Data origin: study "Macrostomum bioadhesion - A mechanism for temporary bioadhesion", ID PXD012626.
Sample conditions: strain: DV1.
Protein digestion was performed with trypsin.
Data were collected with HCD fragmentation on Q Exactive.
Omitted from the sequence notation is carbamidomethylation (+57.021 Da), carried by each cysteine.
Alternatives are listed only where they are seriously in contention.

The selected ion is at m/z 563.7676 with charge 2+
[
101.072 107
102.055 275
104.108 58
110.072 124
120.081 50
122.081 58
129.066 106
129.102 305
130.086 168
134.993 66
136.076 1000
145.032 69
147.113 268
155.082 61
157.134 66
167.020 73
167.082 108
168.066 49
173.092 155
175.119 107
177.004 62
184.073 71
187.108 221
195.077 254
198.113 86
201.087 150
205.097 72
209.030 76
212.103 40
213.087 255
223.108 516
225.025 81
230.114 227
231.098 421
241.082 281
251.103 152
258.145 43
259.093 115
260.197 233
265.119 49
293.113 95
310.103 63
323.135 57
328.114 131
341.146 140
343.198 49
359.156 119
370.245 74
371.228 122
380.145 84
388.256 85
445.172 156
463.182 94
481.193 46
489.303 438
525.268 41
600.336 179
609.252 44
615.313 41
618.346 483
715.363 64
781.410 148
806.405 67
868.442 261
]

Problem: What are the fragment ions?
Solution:
- y1, 147.113
- y2, 260.197
- y3, 388.256
- y4, 489.303
- y5, 618.346
- y6, 781.410
- y7, 868.442
- b2, 259.093
- y1-H2O, 129.102
- y1-NH3, 130.086
- y3-H2O, 370.245
- y3-NH3, 371.228
- y5-H2O, 600.336
- b2-H2O, 241.082
- b3-H2O, 328.114
- a1, 102.055
- a2, 231.098
- internal-TQ-H2O, 212.103
- internal-SY-CO, 223.108
- internal-TQ, 230.114
- internal-SY, 251.103
- internal-YE-CO, 265.119
- internal-YE, 293.113
- internal-ETQ-H2O, 341.146
- internal-TQI, 343.198
- internal-ETQ, 359.156
- internal-ESY, 380.145
- internal-SYET, 481.193
- imm. Q, 101.072
- imm. Y, 136.076

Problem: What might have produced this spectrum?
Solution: EESYETQIK
Confidence in the match: 99%

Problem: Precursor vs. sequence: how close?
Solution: Theoretical m/z 563.7668; mass error +1.5 ppm.

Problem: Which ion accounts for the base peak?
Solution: For m/z 136.076, the assignment is imm. Y: the immonium ion of tyrosine.